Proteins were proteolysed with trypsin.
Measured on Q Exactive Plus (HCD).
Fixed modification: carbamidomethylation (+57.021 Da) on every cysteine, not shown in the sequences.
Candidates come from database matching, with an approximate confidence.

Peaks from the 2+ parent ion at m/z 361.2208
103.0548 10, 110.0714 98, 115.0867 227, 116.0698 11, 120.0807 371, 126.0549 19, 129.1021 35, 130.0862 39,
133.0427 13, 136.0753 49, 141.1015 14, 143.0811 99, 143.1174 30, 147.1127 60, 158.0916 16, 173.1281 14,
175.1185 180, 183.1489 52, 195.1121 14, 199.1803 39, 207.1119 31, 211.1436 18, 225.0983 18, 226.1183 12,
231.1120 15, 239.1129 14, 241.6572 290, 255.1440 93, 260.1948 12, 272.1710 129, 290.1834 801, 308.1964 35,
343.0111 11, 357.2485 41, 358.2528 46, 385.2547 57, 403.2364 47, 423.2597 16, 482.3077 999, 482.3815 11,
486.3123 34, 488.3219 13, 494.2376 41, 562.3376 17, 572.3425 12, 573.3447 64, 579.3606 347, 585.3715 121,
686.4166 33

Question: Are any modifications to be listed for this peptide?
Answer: No, nothing to report.

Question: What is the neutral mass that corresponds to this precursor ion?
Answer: M = (m/z − 1.00728) × 2 = 720.427 Da.

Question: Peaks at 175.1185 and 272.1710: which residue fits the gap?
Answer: Subtraction gives 97.0525, which matches the residue mass of proline (P) (97.0528).

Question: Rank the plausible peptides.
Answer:
* AAPPLPR, near certain

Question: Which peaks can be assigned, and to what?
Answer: a2 (115.0867), b2 (143.0811), y1-NH3 (158.0916), y1 (175.1185), int(PL-CO) (183.1489), int(PP) (195.1121), int(PL) (211.1436), y4 2+ (241.6572), y2-NH3 (255.1440), y2 (272.1710), y5 2+ (290.1834), int(PPL) (308.1964), y3 (385.2547), y4 (482.3077), y5-NH3 (562.3376), y5 (579.3606)

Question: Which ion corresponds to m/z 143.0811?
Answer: The ion observed at m/z 143.0811 is b2. It represents the first 2 residues (AA), charge 1+.